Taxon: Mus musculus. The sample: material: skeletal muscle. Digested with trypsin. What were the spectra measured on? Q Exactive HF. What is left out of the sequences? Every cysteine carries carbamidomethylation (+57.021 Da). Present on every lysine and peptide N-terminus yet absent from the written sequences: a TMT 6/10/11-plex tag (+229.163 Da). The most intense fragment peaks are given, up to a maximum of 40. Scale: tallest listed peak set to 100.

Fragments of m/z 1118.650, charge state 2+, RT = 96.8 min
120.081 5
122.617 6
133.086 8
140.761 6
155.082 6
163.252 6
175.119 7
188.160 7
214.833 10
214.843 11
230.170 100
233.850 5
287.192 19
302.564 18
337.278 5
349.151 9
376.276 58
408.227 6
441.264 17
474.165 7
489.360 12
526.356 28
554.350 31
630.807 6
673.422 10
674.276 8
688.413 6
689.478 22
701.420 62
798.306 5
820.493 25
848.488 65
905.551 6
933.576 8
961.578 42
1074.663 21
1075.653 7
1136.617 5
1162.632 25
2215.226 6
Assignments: {"y1": 376.276, "y2": 489.360, "y4": 689.478, "y6": 905.551, "y8": 1162.632, "b1": 287.192, "b3": 441.264, "b4": 554.350, "b5": 701.420, "b6": 848.488, "b7": 961.578, "b8": 1074.663, "a4": 526.356, "a5": 673.422, "a6": 820.493, "a7": 933.576, "int. PG": 155.082, "int. LFF": 408.227, "int. PCTD": 474.165, "imm F": 120.081, "intact tag": 230.170}
Call: GPGLFFILPCTDSLIK, 99%
Elemental formula: C100[13C]8H172N20[15N]2O26S | Matched intensity: 80% | Bond coverage: 11 of 15 | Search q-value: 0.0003 | From protein: Stomatin (Stom, P54116) | Taxon: Mus musculus | Stretches of unproven order: P2-G3, P9-C10, T11-D12, S13-L14